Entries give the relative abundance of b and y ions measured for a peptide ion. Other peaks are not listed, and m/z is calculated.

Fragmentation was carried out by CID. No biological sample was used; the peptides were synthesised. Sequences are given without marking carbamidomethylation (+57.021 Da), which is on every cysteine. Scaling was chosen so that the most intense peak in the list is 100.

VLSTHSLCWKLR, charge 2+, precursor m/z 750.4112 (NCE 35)
288.203 6 [y2]
300.192 1 [b3]
416.298 8 [y3]
449.726 2 [b8^2]
481.766 1 [y7^2]
538.298 11 [b5]
550.295 43 [y8^2]
600.819 19 [y9^2]
602.377 17 [y4]
606.813 2 [b10^2]
625.330 12 [b6]
644.335 100 [y10^2]
663.355 4 [b11^2]
700.877 20 [y11^2]
738.414 7 [b7]
762.408 32 [y5]
875.492 33 [y6]
898.445 6 [b8]
962.524 89 [y7]
1084.524 5 [b9]
1099.583 36 [y8]
1200.631 7 [y9]
1212.619 7 [b10]
1287.663 16 [y10]
1325.703 6 [b11]

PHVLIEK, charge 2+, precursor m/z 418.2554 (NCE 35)
147.113 9 [y1]
235.119 83 [b2]
276.155 7 [y2]
301.200 1 [y5^2]
334.187 9 [b3]
345.203 2 [b6^2]
369.729 89 [y6^2]
389.239 51 [y3]
447.271 8 [b4]
502.324 25 [y4]
560.355 15 [b5]
601.392 100 [y5]
689.398 24 [b6]
738.451 20 [y6]

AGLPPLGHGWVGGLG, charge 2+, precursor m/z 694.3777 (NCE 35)
242.150 1 [b3]
303.166 4 [y4]
339.203 1 [b4]
402.235 3 [y5]
543.298 3 [b11^2]
549.340 4 [b6]
571.809 3 [b12^2]
573.806 100 [y12^2]
588.314 2 [y6]
600.320 31 [b13^2]
606.361 4 [b7]
630.348 7 [y13^2]
645.336 3 [y7]
656.862 36 [b14^2]
658.859 5 [y14^2]
743.420 3 [b8]
782.394 1 [y8]
839.416 4 [y9]
952.500 1 [y10]
986.521 7 [b10]
1049.553 5 [y11]
1085.589 13 [b11]
1142.611 3 [b12]
1146.605 8 [y12]
1199.632 3 [b13]

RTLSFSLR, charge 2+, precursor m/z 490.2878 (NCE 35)
175.119 53 [y1]
258.156 4 [b2]
288.203 7 [y2]
303.174 1 [b5^2]
305.171 2 [y5^2]
371.240 8 [b3]
375.235 4 [y3]
403.232 4 [b7^2]
412.237 3 [y7^2]
458.272 17 [b4]
522.303 6 [y4]
605.341 29 [b5]
609.336 18 [y5]
692.373 53 [b6]
722.420 35 [y6]
805.457 100 [b7]
823.467 79 [y7]

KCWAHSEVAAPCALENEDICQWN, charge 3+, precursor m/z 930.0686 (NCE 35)
289.133 1 [b2]
319.140 3 [y2]
342.158 3 [b5^2]
385.674 4 [b6^2]
447.199 3 [y3]
450.195 5 [b7^2]
475.212 4 [b3]
499.729 13 [b8^2]
535.248 30 [b9^2]
546.249 3 [b4]
570.766 88 [b10^2]
607.229 5 [y4]
619.293 5 [b11^2]
683.308 11 [b5]
699.308 18 [b12^2]
720.313 11 [y5]
734.827 14 [b13^2]
770.340 10 [b6]
791.369 53 [b14^2]
835.340 15 [y6]
855.890 43 [b15^2]
899.383 18 [b7]
912.911 100 [b16^2]
977.433 9 [b17^2]
998.451 5 [b8]
1034.946 4 [b18^2]
1069.488 9 [b9]
1078.426 12 [y8]
1091.488 35 [b19^2]
1121.978 2 [y19^2]
1140.526 14 [b10]
1157.497 9 [y20^2]
1171.504 20 [b20^2]
1207.468 16 [y9]
1235.533 47 [b21^2]
1237.578 5 [b11]
1250.536 3 [y21^2]
1320.552 15 [y10]
1328.573 18 [b22^2]
1391.590 4 [y11]
1397.609 2 [b12]
1468.646 1 [b13]
1581.730 1 [b14]
1648.673 29 [y13]
1719.710 4 [y14]
1790.747 1 [y15]

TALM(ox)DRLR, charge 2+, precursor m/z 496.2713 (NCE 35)
173.092 7 [b2]
175.119 14 [y1]
280.169 2 [y4^2]
286.176 8 [b3]
288.203 13 [y2]
353.687 1 [y5^2]
409.215 4 [b7^2]
410.229 13 [y6^2]
433.212 5 [b4]
444.304 100 [y3]
445.747 24 [y7^2]
548.238 35 [b5]
559.331 4 [y4]
704.340 9 [b6]
817.424 14 [b7]
819.451 2 [y6]

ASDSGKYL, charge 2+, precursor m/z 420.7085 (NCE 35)
132.102 19 [y1]
159.076 29 [b2]
240.644 2 [y4^2]
274.103 13 [b3]
284.160 3 [y5^2]
295.165 18 [y2]
341.674 22 [y6^2]
355.161 84 [b7^2]
361.135 23 [b4]
385.190 15 [y7^2]
480.282 41 [y4]
546.252 15 [b6]
567.314 54 [y5]
682.341 100 [y6]
709.315 62 [b7]
769.373 12 [y7]

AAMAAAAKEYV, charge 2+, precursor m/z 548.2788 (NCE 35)
274.122 7 [b3]
281.150 21 [y2]
305.166 1 [y5^2]
340.684 6 [y6^2]
343.686 2 [b8^2]
345.159 11 [b4]
408.208 7 [b9^2]
410.192 5 [y3]
411.721 5 [y8^2]
416.196 26 [b5]
477.242 19 [y9^2]
487.233 35 [b6]
489.739 69 [b10^2]
512.760 5 [y10^2]
538.287 20 [y4]
558.270 17 [b7]
609.324 37 [y5]
680.361 42 [y6]
686.365 12 [b8]
751.398 31 [y7]
815.408 100 [b9]
822.436 15 [y8]
953.476 5 [y9]
978.471 88 [b10]

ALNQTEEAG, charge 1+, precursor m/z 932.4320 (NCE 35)
427.230 3 [b4]
506.209 1 [y5]
528.278 8 [b5]
634.268 3 [y6]
657.320 14 [b6]
748.311 8 [y7]
786.363 38 [b7]
857.400 100 [b8]

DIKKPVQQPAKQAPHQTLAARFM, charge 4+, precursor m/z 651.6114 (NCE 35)
453.228 5 [y3]
469.250 3 [y8^2]
485.308 3 [b4]
517.803 3 [b9^2]
524.265 6 [y4]
537.779 2 [y9^2]
553.322 2 [b10^2]
556.318 23 [b15^3]
582.361 2 [b5]
586.306 5 [y10^2]
595.302 51 [y5]
598.986 8 [y16^3]
617.369 2 [b11^2]
621.824 2 [y11^2]
632.687 5 [b17^3]
670.381 5 [b18^3]
674.695 2 [y18^3]
694.060 3 [b19^3]
716.917 3 [b13^2]
717.739 3 [b20^3]
749.901 100 [y13^2]
785.420 5 [y14^2]
792.442 46 [y21^3]
809.488 25 [b7]
818.796 2 [b22^3]
833.973 63 [b15^2]
937.492 12 [y8]
1171.604 3 [y10]

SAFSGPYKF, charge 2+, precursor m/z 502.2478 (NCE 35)
159.076 14 [b2]
166.086 26 [y1]
277.652 4 [y4^2]
294.181 22 [y2]
306.145 24 [b3]
349.679 2 [y6^2]
393.177 21 [b4]
419.708 36 [b8^2]
423.213 100 [y7^2]
450.198 12 [b5]
457.245 4 [y3]
458.732 6 [y8^2]
554.297 24 [y4]
611.319 53 [y5]
698.351 77 [y6]
710.314 18 [b7]
838.409 51 [b8]
845.419 77 [y7]